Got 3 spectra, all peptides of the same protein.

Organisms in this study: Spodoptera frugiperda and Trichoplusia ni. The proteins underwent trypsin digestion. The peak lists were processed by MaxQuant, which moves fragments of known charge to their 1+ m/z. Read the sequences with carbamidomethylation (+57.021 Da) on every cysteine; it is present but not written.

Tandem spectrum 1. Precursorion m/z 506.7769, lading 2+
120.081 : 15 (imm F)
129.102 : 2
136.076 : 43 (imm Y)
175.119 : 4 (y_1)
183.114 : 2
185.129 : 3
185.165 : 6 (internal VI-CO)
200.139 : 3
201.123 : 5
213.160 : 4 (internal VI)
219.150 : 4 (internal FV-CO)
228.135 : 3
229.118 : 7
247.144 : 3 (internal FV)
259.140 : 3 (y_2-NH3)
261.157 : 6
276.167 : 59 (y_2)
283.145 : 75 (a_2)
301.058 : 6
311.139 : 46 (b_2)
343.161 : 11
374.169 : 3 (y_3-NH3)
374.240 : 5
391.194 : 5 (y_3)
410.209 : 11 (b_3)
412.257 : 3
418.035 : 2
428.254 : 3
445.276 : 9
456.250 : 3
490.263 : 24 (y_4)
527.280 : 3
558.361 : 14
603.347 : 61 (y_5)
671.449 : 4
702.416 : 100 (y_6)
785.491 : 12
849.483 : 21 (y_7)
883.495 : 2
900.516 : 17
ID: YFVIVDTR 99%

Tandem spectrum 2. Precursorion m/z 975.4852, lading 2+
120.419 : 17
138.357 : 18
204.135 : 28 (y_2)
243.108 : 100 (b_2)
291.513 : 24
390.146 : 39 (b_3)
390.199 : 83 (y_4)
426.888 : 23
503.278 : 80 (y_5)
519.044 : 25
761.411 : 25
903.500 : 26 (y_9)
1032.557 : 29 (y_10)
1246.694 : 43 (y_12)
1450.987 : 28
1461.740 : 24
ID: NQM(ox)WQTLESSLILGEGK 99%

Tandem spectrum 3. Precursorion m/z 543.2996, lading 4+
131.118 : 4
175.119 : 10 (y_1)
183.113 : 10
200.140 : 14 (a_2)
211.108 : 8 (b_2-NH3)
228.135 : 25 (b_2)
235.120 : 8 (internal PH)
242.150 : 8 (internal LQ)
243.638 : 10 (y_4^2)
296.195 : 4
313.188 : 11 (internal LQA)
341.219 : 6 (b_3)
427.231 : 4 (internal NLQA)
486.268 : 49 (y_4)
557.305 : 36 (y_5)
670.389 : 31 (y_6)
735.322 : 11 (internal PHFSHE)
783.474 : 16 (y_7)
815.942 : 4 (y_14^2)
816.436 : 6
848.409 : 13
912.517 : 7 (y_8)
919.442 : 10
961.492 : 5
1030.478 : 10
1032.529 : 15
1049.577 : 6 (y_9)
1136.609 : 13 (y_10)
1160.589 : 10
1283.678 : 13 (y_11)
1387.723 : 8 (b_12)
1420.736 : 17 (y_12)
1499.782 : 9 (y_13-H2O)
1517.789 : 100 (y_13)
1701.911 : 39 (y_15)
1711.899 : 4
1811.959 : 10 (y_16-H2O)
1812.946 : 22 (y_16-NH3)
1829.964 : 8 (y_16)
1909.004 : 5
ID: LNLQALPHFSHELLAPVDR 99%

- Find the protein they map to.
  NudC domain-containing protein 1 (LOC113493680, A0A7E5VGN7, Trichoplusia ni).

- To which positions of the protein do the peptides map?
  LNLQALPHFSHELLAPVDR (23-41), NQMWQTLESSLILGEGK (150-166), YFVIVDTR (167-174).

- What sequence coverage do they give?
  44 of 578 amino acid residues (8%).